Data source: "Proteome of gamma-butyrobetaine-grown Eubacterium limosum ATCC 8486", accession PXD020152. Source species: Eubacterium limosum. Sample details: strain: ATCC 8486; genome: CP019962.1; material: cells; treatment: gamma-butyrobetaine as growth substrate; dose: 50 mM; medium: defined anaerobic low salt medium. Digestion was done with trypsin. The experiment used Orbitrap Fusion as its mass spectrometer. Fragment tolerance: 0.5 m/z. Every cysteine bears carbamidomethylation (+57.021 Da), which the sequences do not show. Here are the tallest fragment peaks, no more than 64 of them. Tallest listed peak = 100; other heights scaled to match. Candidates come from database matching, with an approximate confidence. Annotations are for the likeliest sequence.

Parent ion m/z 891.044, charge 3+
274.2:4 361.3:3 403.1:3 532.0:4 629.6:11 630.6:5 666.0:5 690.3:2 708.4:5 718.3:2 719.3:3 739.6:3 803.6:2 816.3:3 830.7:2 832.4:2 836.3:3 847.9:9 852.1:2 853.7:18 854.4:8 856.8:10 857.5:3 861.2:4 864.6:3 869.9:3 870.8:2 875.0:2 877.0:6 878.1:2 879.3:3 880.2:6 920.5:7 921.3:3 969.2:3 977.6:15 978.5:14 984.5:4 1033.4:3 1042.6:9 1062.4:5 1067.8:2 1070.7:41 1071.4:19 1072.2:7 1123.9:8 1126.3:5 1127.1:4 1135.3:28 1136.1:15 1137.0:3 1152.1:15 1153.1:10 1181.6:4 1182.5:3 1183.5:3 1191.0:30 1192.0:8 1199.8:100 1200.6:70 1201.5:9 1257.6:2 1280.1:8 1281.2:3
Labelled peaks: y7 836.3; y11++ 666.0; y12++ 739.6; y13++ 803.6; y14++ 877.0; y15++ 920.5; y16++ 977.6; y18++ 1070.7; y19++ 1135.3; y20++ 1199.8; y21+++ 853.7; b2 274.2; b3 403.1; b6 718.3; b7 832.4
Peptide candidates:
- LCEEGENSFQFSYEDDMSIKDK: 99%
Formula: C113H167N27O44S2; Monoisotopic mass: 2670.1102 Da; Cleavages seen: 11 of 21; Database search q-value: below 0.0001; Neutral mass: 2670.110 Da